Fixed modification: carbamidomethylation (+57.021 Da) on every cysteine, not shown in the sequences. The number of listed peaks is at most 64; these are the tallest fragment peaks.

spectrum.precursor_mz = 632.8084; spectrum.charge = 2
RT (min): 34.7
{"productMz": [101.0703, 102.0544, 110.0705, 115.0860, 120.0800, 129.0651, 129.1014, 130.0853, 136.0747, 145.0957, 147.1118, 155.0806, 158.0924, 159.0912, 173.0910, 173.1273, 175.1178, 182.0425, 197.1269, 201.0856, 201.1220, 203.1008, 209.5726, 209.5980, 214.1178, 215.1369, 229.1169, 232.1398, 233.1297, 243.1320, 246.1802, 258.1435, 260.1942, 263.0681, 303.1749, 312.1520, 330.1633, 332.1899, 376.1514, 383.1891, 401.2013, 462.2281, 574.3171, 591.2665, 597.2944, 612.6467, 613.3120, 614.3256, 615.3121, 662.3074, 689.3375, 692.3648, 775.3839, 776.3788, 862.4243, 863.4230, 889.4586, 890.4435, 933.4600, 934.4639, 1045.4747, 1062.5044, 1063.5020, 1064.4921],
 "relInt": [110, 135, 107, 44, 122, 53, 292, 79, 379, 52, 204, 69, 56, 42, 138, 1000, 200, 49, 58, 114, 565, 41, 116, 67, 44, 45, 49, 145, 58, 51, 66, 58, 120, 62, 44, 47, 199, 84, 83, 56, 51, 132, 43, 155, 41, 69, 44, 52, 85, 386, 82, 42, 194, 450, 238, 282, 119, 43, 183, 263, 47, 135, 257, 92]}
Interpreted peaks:
147.11	y1
332.19	y3
574.32	y5
689.34	y6
776.38	y7
889.46	y8
229.12	b2
376.15	b3
129.10	y1-H2O
130.09	y1-NH3
258.14	y2-NH3
312.15	b3-CH4SO
201.12	a2
101.07	Imm-Q
102.05	Imm-E
Assignment: LDM(+15.99)LSDELGQK
Confidence in the match: almost certain, 99%
Modified residues: oxidation on M3
Theoretical neutral mass: 1263.6017 Da
Explained intensity: 27%
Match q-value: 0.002
Residues the ladder does not order: L1-D2, E7-L8, G9-Q10

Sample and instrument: Cleavage enzyme: trypsin. Instrument: Q Exactive HF-X.